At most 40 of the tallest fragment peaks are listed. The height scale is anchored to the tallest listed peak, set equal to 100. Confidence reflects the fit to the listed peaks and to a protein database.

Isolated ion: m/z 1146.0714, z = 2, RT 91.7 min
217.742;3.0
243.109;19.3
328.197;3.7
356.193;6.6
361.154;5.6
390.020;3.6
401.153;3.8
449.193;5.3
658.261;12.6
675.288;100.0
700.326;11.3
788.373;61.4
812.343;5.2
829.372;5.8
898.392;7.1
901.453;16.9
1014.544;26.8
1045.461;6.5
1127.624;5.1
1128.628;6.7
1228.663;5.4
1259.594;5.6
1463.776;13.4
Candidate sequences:
* (cam)-ANIENTESFTLLIIPEC(cam)NR	75%
Neutral mass: 2290.128 Da
Interpreted peaks: y5 675.288; y6 788.373; y8 1014.544; b2 243.109; y7 901.453; y5-NH3 658.261; b6 700.326; b8-H2O 898.392; y9 isotope 1128.628; b3 356.193; b9-H2O 1045.461; b7 829.372; b11-H2O 1259.594; y10 1228.663; y3 449.193; b7-NH3 812.343; y9 1127.624; a3 328.197

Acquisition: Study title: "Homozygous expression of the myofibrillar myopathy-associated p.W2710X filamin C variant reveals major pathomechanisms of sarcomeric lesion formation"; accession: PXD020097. Organism(s): Mus musculus. Digestion enzyme: trypsin. The data come from Q Exactive.